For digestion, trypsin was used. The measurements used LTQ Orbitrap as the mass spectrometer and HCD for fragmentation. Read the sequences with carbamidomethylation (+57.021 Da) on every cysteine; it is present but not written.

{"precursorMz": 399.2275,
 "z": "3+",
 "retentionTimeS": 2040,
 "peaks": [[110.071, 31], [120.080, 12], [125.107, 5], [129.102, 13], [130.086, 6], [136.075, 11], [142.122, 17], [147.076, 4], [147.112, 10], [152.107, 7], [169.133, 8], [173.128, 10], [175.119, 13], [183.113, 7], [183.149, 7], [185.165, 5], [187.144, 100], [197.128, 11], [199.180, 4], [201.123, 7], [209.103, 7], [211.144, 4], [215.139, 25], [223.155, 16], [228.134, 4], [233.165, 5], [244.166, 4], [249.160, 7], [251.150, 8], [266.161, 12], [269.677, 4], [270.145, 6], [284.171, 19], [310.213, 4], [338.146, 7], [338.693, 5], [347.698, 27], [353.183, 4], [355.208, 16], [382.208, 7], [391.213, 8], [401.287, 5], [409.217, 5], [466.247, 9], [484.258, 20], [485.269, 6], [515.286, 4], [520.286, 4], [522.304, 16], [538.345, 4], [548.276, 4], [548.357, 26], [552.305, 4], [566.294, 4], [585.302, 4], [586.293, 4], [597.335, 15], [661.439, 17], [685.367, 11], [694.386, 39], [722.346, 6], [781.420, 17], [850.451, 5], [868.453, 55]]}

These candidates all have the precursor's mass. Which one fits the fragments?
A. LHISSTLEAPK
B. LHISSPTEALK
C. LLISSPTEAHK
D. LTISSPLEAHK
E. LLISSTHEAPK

Candidate D, LTISSPLEAHK.

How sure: 99%
Peak labels:
- 187.144: a2
- 868.453: y8
- 694.386: y6
- 110.071: imm H
- 347.698: y6++
- 215.139: b2
- 284.171: y2
- 781.420: y7
- 355.208: y3
- 597.335: y5
- 129.102: y1-H2O
- 266.161: y2-H2O
- 197.128: b2-H2O
- 173.128: int IS-CO
- 147.112: y1
- 391.213: y7++
- 209.103: int AH
- 183.113: int IS-H2O
- 382.208: y7-H2O++
- 338.146: int EAH
- 183.149: int PL-CO
- 201.123: int IS
- 130.086: y1-NH3
- 338.693: y6-H2O++
- 850.451: y8-H2O
- 310.213: b3-H2O
- 211.144: int PL